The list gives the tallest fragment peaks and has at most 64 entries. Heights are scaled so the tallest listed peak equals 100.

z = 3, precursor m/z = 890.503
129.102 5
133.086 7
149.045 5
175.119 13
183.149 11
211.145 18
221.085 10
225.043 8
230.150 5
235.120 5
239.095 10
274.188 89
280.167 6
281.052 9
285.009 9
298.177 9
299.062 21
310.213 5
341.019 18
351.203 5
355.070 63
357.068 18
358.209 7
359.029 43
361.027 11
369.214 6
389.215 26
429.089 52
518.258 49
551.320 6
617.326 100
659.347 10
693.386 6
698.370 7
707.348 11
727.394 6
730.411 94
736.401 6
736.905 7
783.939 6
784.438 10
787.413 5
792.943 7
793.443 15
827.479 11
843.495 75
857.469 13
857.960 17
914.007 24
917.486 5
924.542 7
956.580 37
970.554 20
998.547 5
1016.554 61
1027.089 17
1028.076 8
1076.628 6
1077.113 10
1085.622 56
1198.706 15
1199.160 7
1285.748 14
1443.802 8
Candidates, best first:
1) TKQPHDPLVPLSASIELILVEDVR (very strong)
Bonds covered: 17 of 23; Order not shown by the fragments: T1-K2, P4-D6, P7-L8, P10-L11, S12-A13
Peak identities: y(1) = 175.119; y(2) = 274.188; y(3) = 389.215; y(4) = 518.258; y(5) = 617.326; y(6) = 730.411; y(7) = 843.495; y(8) = 956.580; y(9) = 1085.622; y(10) = 1198.706; y(11) = 1285.748; y(13) = 1443.802; y(15) 2+ = 827.479; b(2) = 230.150; b(3) = 358.209; b(6) = 707.348; b(8) = 917.486; b(9) = 1016.554; b(14) 2+ = 736.401; b(15) 2+ = 792.943; b(16) 2+ = 857.469; b(17) 2+ = 914.007; b(18) 2+ = 970.554; b(19) 2+ = 1027.089; b(20) 2+ = 1076.628; y(17)-H2O 2+ = 924.542; b(9)-H2O = 998.547; b(14)-H2O 2+ = 727.394; b(15)-H2O 2+ = 783.939; internal-PL-CO = 183.149; internal-PL = 211.145; internal-PH = 235.120; internal-PLS-H2O = 280.167; internal-PLS = 298.177; internal-PLV = 310.213; internal-PLSA = 369.214; b(14) 2+ M+1 = 736.905; b(15)-H2O 2+ M+1 = 784.438

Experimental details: Sampled organism(s): Homo sapiens. Cleaved with trypsin. Frag. method: HCD.